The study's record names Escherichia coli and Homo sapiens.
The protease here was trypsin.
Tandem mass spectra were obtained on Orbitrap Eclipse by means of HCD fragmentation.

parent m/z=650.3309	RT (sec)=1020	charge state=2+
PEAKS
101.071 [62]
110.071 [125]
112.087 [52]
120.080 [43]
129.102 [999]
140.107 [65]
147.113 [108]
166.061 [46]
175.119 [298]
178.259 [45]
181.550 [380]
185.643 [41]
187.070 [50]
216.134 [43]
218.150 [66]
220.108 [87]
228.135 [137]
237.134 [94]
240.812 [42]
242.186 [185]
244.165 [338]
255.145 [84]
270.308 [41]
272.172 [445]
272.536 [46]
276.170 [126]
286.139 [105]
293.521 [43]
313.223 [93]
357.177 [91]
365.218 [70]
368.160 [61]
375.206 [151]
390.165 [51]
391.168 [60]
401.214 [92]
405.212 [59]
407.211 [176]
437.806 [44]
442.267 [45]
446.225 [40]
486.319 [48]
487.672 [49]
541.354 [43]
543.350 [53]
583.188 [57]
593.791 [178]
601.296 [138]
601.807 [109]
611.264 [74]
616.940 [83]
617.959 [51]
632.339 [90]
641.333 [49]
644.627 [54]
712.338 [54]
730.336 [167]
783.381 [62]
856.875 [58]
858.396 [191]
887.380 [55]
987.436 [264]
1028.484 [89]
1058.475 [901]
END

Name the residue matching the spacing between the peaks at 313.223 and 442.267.
The residue mass of glutamate (E) is 129.043, which matches the gap of 129.044.

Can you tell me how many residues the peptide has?
11 residues long.

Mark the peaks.
175.119 y1 | 272.172 y2 | 401.214 y3 | 601.296 y5 | 730.336 y6 | 858.396 y7 | 987.436 y8 | 1058.475 y9 | 593.791 y10²⁺ | 242.186 b2 | 313.223 b3 | 442.267 b4 | 1028.484 b9 | 255.145 y2-NH3 | 101.071 imm Q | 112.087 imm R-NH3

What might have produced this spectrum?
LKAEQEAEEPR
Confidence: 0.99